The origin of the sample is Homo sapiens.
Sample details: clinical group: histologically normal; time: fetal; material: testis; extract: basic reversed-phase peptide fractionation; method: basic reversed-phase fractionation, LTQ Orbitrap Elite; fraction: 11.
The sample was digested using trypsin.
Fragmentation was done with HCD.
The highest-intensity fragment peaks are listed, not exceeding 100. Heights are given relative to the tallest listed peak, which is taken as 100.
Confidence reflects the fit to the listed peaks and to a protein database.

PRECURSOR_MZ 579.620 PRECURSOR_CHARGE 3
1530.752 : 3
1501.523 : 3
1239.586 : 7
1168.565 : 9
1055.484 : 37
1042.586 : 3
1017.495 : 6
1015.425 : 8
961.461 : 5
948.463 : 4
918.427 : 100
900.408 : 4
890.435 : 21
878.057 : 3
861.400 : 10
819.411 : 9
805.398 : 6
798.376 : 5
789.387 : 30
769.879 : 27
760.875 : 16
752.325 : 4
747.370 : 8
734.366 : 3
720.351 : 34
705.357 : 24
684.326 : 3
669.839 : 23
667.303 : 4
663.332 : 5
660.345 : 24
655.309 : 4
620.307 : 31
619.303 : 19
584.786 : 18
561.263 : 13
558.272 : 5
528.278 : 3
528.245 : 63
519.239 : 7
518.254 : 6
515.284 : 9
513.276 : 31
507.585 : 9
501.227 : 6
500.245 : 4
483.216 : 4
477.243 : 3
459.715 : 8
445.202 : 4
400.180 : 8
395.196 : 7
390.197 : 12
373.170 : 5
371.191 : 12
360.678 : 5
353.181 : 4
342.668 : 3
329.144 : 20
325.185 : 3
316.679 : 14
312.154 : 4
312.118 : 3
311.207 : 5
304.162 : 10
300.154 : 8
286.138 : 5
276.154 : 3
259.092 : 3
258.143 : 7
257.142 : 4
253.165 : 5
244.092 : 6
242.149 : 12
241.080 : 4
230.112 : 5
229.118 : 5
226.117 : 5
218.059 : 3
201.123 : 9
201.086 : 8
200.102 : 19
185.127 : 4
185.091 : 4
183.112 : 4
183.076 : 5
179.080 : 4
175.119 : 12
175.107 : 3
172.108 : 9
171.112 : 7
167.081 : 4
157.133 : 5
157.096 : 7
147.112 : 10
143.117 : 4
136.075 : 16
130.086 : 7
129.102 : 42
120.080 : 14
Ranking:
  (ac)-GVEAVAIHGGKDQEER 0.90
Modifications: acetylation on the N-terminus | Elemental formula: C72H117N23O27 | Cleavages seen: 12 of 15 | Protein: Probable ATP-dependent RNA helicase DDX41 (DDX41, Q9UJV9) | Residues: 456-471 | Species: Homo sapiens | Measured neutral mass: 1735.838 Da
Assigned peaks: int. AI-CO at 157.133, a2 at 171.112, y1 at 175.119, int. EA-H2O at 183.076, int. AI at 185.127, int. EA at 201.086, int. VE-CO at 201.123, int. VE at 229.118, int. EE-H2O at 241.080, int. AVA at 242.149, int. DQ at 244.092, int. EE at 259.092, a3 at 300.154, y2 at 304.162, int. EAVA at 371.191, y8^2+ at 459.715, int. KDQE at 501.227, y9-H2O^2+ at 519.239, y9^2+ at 528.245, y4 at 561.263, y10^2+ at 584.786, y11^2+ at 620.307, y12^2+ at 669.839, y13^2+ at 705.357, y14-H2O^2+ at 760.875, y14^2+ at 769.879, y15^2+ at 819.411, y7 at 861.400, y8-H2O at 900.408, y8 at 918.427, y9 at 1055.484, y10 at 1168.565
Probable second peptide in the scan: LRQDFEEVTTQNEK [z=3] - y1 at 147.112, y2 at 276.154, y3 at 390.197, b4 at 513.276, y4 at 518.254, y5 at 619.303, b5 at 660.345, y6 at 720.351, b6 at 789.387, y8 at 948.463, b8 at 1017.495